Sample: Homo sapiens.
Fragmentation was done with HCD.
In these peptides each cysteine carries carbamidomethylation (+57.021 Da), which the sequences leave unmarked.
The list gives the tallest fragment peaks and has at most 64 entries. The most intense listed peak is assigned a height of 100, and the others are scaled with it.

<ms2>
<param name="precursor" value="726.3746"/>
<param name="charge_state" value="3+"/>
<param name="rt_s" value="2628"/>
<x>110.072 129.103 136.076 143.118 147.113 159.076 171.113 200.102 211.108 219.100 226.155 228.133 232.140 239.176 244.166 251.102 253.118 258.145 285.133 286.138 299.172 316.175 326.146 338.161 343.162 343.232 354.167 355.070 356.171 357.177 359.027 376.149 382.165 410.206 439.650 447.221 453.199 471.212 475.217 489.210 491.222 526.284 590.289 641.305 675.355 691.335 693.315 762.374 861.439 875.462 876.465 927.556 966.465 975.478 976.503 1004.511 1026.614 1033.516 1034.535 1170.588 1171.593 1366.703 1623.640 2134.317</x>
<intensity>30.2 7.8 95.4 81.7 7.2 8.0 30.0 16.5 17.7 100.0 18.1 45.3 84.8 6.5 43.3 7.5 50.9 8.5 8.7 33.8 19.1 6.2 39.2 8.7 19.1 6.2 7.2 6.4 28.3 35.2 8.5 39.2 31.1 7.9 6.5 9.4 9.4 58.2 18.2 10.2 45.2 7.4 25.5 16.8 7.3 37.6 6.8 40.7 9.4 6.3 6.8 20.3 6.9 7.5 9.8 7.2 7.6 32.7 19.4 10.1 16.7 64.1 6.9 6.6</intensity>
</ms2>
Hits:
* AVN(deam)GIAFHPVHGTLATVGSDGR - 0.99
Modifications: deamidation on N3 | Chemical formula: C95H149N29O30 | Calculated monoisotopic mass: 2176.1025 Da | Explained intensity: 43% | Order taken from the database: A1-V2, A6-H8, P9-V10, G18-D20, G21-R22
Labelled peaks:
- 110.072: imm. H
- 143.118: a2
- 171.113: b2
- 232.140: y2
- 258.145: a3
- 286.138: b3
- 343.162: b4
- 356.171: int(AFH)
- 357.177: int(N(deam)GIA)
- 491.222: y5
- 590.289: y6
- 691.335: y7
- 762.374: y8
- 861.439: y17^2
- 875.462: y9
- 876.465: y9 isotope
- 976.503: y10
- 1033.516: y11
- 1170.588: y12
- 1366.703: y14